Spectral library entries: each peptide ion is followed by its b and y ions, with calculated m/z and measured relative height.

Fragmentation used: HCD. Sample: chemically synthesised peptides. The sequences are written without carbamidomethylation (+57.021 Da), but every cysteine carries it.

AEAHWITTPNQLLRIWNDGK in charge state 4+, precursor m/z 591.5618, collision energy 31
	727.399 | 100% y(12)++
	777.923 | 44% y(13)++
	204.134 | 35% y(2)
	485.269 | 28% y(12)+++
	678.873 | 16% y(11)++
	809.394 | 14% b(7)
	147.113 | 10% y(1)
	455.725 | 9% b(8)++
	621.851 | 8% y(10)++
	557.822 | 8% y(9)++
	910.442 | 7% b(8)
	708.346 | 6% b(6)
	433.204 | 5% y(4)
	409.183 | 5% b(4)
	518.951 | 5% y(13)+++
	595.262 | 5% b(5)
	682.362 | 4% b(17)+++
	501.280 | 4% y(8)++
	319.161 | 4% y(3)
	1114.637 | 3% y(9)

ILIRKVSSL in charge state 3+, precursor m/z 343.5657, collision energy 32
	401.761 | 100% y(7)++
	132.102 | 90% y(1)
	458.303 | 85% y(8)++
	219.134 | 65% y(2)
	689.430 | 49% y(6)
	802.515 | 49% y(7)
	227.175 | 23% b(2)
	345.219 | 18% y(6)++
	312.731 | 11% b(5)++
	624.456 | 8% b(5)
	306.166 | 6% y(3)
	533.329 | 6% y(5)
	496.361 | 2% b(4)
	362.266 | 2% b(6)++

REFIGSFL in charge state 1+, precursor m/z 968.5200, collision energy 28
	837.425 | 100% b(7)
	286.151 | 27% b(2)
	546.303 | 23% b(4)
	603.325 | 18% b(5)
	690.357 | 16% b(6)
	433.219 | 15% b(3)

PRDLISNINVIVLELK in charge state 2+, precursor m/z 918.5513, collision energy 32
	561.817 | 100% b(10)++
	260.197 | 50% y(2)
	618.359 | 50% b(11)++
	512.283 | 48% b(9)++
	667.893 | 36% b(12)++
	1576.906 | 35% b(14)
	1235.711 | 33% b(11)
	1122.627 | 31% b(10)
	1334.779 | 30% b(12)
	147.113 | 29% y(1)
	502.324 | 26% y(4)
	601.392 | 22% y(5)
	1023.558 | 20% b(9)
	909.515 | 18% b(8)
	389.239 | 17% y(3)
	1447.863 | 14% b(13)
	595.356 | 13% b(5)
	788.956 | 10% b(14)++
	796.431 | 10% b(7)
	254.161 | 9% b(2)
	455.261 | 8% b(8)++
	1689.990 | 7% b(15)
	724.435 | 6% b(13)++
	369.188 | 6% b(3)
	714.476 | 5% y(6)
	482.272 | 4% b(4)
	1241.746 | 3% y(11)
	682.388 | 3% b(6)

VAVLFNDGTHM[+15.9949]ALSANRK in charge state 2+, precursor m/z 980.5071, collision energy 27
	1201.611 | 100% y(11)
	270.181 | 90% b(3)
	845.920 | 62% y(15)++
	575.326 | 56% y(5)
	917.473 | 47% b(9)
	907.454 | 41% b(17)++
	1430.681 | 40% y(13)
	789.378 | 36% y(14)++
	383.265 | 31% b(4)
	1577.749 | 31% y(14)
	171.113 | 31% b(2)
	1316.638 | 27% y(12)
	1385.688 | 26% b(13)
	895.454 | 22% y(16)++
	906.483 | 21% y(8)
	601.309 | 21% y(11)++
	1043.542 | 21% y(9)
	530.334 | 18% b(5)
	417.257 | 18% y(3)
	930.973 | 17% y(17)++
	488.294 | 16% y(4)
	715.844 | 15% y(13)++

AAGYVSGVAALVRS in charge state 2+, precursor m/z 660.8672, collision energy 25
	859.500 | 100% y(9)
	363.166 | 50% b(4)
	958.568 | 45% y(10)
	616.378 | 38% y(6)
	772.468 | 36% y(8)
	462.235 | 31% b(5)
	545.341 | 18% y(5)
	262.151 | 14% y(2)
	200.103 | 13% b(3)
	474.303 | 12% y(4)
	361.219 | 11% y(3)
	715.446 | 9% y(7)
	705.357 | 9% b(8)
	143.081 | 8% b(2)
	549.267 | 8% b(6)
	1178.653 | 6% y(12)
	606.288 | 6% b(7)
	608.346 | 5% b(13)++
	776.394 | 3% b(9)
	479.788 | 3% y(10)++
	847.431 | 3% b(10)
	589.830 | 2% y(12)++
	1121.631 | 2% y(11)
	561.319 | 2% y(11)++
	960.515 | 2% b(11)
	625.349 | 1% y(13)++
	1059.583 | 1% b(12)
	430.253 | 1% y(9)++
	106.050 | 1% y(1)

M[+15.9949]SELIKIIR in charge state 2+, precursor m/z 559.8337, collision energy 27
	529.382 | 100% y(4)
	642.466 | 71% y(5)
	364.117 | 61% b(3)
	235.075 | 56% b(2)
	755.550 | 56% y(6)
	477.201 | 44% b(4)
	401.287 | 44% y(3)
	175.119 | 37% y(1)
	884.593 | 33% y(7)
	288.203 | 25% y(2)
	442.800 | 23% y(7)++
	590.285 | 18% b(5)
	971.625 | 17% y(8)
	486.316 | 17% y(8)++
	944.549 | 11% b(8)
	831.464 | 11% b(7)
	378.279 | 8% y(6)++
	718.380 | 2% b(6)
	321.737 | 1% y(5)++

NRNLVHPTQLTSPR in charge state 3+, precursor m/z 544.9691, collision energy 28
	450.251 | 100% y(8)++
	734.406 | 73% b(6)
	597.347 | 37% b(5)
	367.706 | 37% b(6)++
	899.495 | 33% y(8)
	701.394 | 24% y(6)
	573.336 | 17% y(5)
	460.251 | 14% y(4)
	802.442 | 12% y(7)
	518.780 | 12% y(9)++
	466.757 | 11% b(8)++
	530.786 | 9% b(9)++
	587.328 | 7% b(10)++
	498.278 | 4% b(4)
	359.204 | 4% y(3)
	681.878 | 3% y(12)++
	416.233 | 3% b(7)++
	681.368 | 2% b(12)++
	175.119 | 2% y(1)
	272.172 | 2% y(2)
	637.852 | 1% b(11)++
	385.194 | 1% b(3)
	1036.553 | 1% y(9)
	271.151 | 1% b(2)
	568.315 | 1% y(10)++
	351.201 | 1% y(6)++
	401.725 | 1% y(7)++
	249.643 | 1% b(4)++

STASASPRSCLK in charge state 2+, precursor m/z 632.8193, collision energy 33
	1005.515 | 100% y(9)
	538.779 | 93% y(10)++
	847.445 | 81% y(7)
	1076.552 | 73% y(10)
	760.413 | 67% y(6)
	918.483 | 57% y(8)
	189.087 | 47% b(2)
	503.261 | 44% y(9)++
	147.113 | 30% y(1)
	589.303 | 26% y(11)++
	1118.526 | 22% b(11)
	260.124 | 13% b(3)
	347.156 | 11% b(4)
	424.226 | 9% y(7)++
	459.745 | 9% y(8)++
	260.197 | 8% y(2)
	418.193 | 5% b(5)
	507.260 | 5% y(4)
	758.379 | 4% b(8)
	663.361 | 3% y(5)
	505.225 | 3% b(6)
	380.710 | 2% y(6)++
	1177.599 | 2% y(11)
	845.411 | 2% b(9)